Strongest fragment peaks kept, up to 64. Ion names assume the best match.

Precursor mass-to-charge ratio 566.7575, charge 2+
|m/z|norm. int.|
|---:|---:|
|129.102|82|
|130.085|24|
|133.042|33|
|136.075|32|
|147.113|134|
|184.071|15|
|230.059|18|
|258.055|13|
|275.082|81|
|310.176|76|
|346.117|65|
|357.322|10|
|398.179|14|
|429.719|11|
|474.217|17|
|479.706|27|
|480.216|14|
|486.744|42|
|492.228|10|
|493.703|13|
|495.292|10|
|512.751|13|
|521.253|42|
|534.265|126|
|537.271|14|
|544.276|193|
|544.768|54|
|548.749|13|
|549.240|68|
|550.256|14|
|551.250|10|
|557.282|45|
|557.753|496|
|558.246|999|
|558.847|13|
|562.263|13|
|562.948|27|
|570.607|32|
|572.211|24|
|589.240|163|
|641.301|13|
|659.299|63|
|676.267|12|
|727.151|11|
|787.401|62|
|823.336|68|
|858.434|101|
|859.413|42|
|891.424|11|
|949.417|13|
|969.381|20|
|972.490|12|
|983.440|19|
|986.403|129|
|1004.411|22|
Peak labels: 558.246 p-NH3++ | 557.753 p-H2O++ | 544.276 y4 | 589.240 b5 | 147.113 y1 | 986.403 b8 | 858.434 y7 | 129.102 y1-H2O | 275.082 b2 | 310.176 y2 | 823.336 b7 | 346.117 b3 | 659.299 y5 | 787.401 y6 | 486.744 y8++ | 133.042 a1 | 136.075 imm. Y | 572.211 b5-NH3 | 130.085 y1-NH3 | 969.381 b8-NH3 | 474.217 b4 | 258.055 b2-NH3 | 493.703 b8++ | 641.301 y5-H2O | 676.267 b6 | 972.490 y8 | 429.719 y7++
Top hit: C[Carbamidomethyl]NAKDSFYK
Probability correct: 99%
Formula: C49H73N13O16S; Explained intensity: 81%; Bond coverage: 8 of 8

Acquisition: Experimental condition: run type: standard. Acquired with HCD fragmentation. The sample consists of synthetic peptides.